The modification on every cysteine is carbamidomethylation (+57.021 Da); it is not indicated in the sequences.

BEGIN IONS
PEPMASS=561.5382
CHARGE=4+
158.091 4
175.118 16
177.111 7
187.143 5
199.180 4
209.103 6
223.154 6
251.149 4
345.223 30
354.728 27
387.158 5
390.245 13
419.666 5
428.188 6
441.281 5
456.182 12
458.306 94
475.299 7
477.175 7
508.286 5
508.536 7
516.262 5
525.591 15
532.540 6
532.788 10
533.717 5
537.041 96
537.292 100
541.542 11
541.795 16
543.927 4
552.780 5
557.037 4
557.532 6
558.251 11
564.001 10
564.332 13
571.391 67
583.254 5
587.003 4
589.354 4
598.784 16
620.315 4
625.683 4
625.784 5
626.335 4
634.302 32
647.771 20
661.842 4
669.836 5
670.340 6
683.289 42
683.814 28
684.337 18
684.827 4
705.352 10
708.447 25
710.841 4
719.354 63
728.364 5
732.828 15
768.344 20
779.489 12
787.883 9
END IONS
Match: DRDS(+79.97)QRDLVEAVAHILGIR
Confidence in the match: very high, 99%
Modifications: phosphorylation on S4 | Monoisotopic mass: 2242.1219 Da | Precursor mass error: +0.8 ppm | Matched intensity: 77% | Source protein: Fatty acid synthase (FASN, P49327) | Position in protein: 2120-2138 | Species: Homo sapiens | Precursor neutral mass: 2242.124 Da | Order not shown by the fragments: D1-D3, S4-R6, G17-I18
Explained peaks:
* 158.091 = y_1-NH3
* 175.118 = y_1
* 209.103 = int AH
* 223.154 = int HI-CO
* 251.149 = int HI
* 345.223 = y_3
* 354.728 = y_6(2+)
* 387.158 = b_3
* 390.245 = y_7(2+)
* 419.666 = b_6(2+)
* 428.188 = b_7-H3PO4(2+)
* 441.281 = y_4-NH3
* 456.182 = b_4-H3PO4
* 458.306 = y_4
* 475.299 = y_9(2+)
* 477.175 = b_7(2+)
* 533.717 = b_8(2+)
* 537.041 = precursor-H3PO4(4+)
* 537.292 = precursor-H3PO4(4+)+i
* 557.037 = precursor-H2O(4+)
* 558.251 = b_14(3+)
* 571.391 = y_5
* 583.254 = b_9(2+)
* 589.354 = y_11(2+)
* 598.784 = b_10-H3PO4(2+)
* 634.302 = b_11-H3PO4(2+)
* 647.771 = b_10(2+)
* 683.289 = b_11(2+)
* 708.447 = y_6
* 719.354 = b_13-H3PO4(2+)
* 732.828 = b_12(2+)
* 768.344 = b_13(2+)
* 779.489 = y_7
* 787.883 = b_14-H3PO4(2+)

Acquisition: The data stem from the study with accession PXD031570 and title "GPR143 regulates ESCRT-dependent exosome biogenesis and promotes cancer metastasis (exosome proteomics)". Organism: Homo sapiens. Conditions of this sample: strain: MCF7; material: exosomes. Recorded on Q Exactive.